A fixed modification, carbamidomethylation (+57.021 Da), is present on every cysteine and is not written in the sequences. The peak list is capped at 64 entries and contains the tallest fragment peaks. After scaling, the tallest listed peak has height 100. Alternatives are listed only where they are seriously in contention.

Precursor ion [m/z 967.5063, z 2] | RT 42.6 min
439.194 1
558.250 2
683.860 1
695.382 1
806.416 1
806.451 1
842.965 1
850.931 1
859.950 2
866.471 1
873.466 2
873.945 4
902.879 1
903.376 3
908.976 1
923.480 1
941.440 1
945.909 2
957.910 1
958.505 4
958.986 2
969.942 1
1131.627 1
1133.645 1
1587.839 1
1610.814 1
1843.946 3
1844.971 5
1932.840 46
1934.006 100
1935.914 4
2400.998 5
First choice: TTSGTQQVHVVTQQLHVA, 90%
Chemical formula: C82H136N26O28
Theoretical neutral mass: 1933.0017 Da
Error: -1.9 ppm
Intensity explained: 58%
Bonds covered: 6 of 17
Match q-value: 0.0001
Protein: Plac8 onzin related protein 1 (ponzr1, A0A674BJ53)
Position in protein: 120-137
Stretches of unproven order: S3-G4, T5-V8, H9-T12, Q13-H16
Assigned peaks: b6-H2O = 558.250; y6 = 695.382; y16²⁺ = 866.471; b16²⁺ = 873.466; precursor-H2O²⁺ = 958.505; precursor-NH3²⁺ = 958.986; y10 = 1131.627; y14 = 1587.839; b17 = 1844.971; precursor = 1934.006

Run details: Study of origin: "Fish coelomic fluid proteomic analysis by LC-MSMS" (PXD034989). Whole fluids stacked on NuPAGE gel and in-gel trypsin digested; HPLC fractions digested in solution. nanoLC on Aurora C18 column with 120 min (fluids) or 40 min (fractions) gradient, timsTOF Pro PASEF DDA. The proteins underwent trypsin digestion. These spectra were measured on timsTOF Pro.